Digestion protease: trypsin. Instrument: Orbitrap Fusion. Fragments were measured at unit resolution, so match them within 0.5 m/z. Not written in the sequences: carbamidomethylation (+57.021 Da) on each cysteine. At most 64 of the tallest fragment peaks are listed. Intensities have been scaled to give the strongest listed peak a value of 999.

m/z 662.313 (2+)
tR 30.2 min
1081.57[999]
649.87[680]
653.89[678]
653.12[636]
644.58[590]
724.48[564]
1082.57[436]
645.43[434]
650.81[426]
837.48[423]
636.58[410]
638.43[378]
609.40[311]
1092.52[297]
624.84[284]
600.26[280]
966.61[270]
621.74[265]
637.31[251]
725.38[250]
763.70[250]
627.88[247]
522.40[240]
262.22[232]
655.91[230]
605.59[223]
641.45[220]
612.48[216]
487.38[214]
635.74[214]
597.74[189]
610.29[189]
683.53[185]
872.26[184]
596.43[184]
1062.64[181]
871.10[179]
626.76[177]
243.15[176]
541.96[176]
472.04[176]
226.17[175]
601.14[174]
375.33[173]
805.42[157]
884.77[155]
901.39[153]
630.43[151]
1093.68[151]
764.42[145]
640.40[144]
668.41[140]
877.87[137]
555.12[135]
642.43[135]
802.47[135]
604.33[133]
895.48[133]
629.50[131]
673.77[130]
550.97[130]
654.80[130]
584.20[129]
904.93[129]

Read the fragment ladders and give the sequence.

The precursor appears at m/z 662.313 with charge 2+; its neutral mass is 1322.611 Da.

y-ion series, C-terminus onward, starting at 19.018 (water plus a proton):
y2 262.22: +243.20 = maybe D + K/Q, or E + N, or G + W, or R + S; order not shown
y3 375.33: +113.11 = L/I
y4 522.40: +147.07 = F
y5 609.40: +87.00 = S
y6 724.48: +115.08 = D
y7 837.48: +113.00 = L/I
y8 966.61: +129.13 = E
y9 1081.57: +114.96 = D
How far from the last y ion to MH+? 242.05 = maybe E + L/I, or K/Q + N; order not shown

The b series is read from the N-terminus and starts from a proton (1.007):
b2 243.15: +242.14 = maybe E + L/I, or K/Q + N; order not shown
b4 487.38: +244.23 = maybe D + E, or F + P, or L/I + M, or M(+15.99) + P; order not shown
b5 600.26: +112.88 = L/I
b7 802.47: +202.21 = maybe A + M, or D + S, or T + T; order not shown
b9 1062.64: +260.17 = maybe E + M, or F + L/I, or L/I + M(+15.99), or P + Y; order not shown
Whole peptide (MH+, less water) minus the last b ion: 242.97 = maybe D + K/Q, or E + N, or G + W, or R + S; order not shown

Together the steps give <gap 242.14>DELDSFL<gap 243.20>, with each open stretch written as its mass. Read L as L or I.

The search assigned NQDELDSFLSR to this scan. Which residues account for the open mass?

NQ accounts for the 242.14 gap (calc. 242.102).
SR accounts for the 243.20 gap (calc. 243.133).
Whole peptide: calculated 1322.610 Da, measured 1322.611.

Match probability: 99%
Marked peaks: 226.17 = b(2)-NH3; 243.15 = b(2); 262.22 = y(2); 375.33 = y(3); 487.38 = b(4); 522.40 = y(4); 600.26 = b(5); 605.59 = y(10)++; 609.40 = y(5); 653.12 = p-H2O++; 724.48 = y(6); 725.38 = y(6) M+1; 802.47 = b(7); 837.48 = y(7); 966.61 = y(8); 1062.64 = b(9); 1081.57 = y(9); 1082.57 = y(9) M+1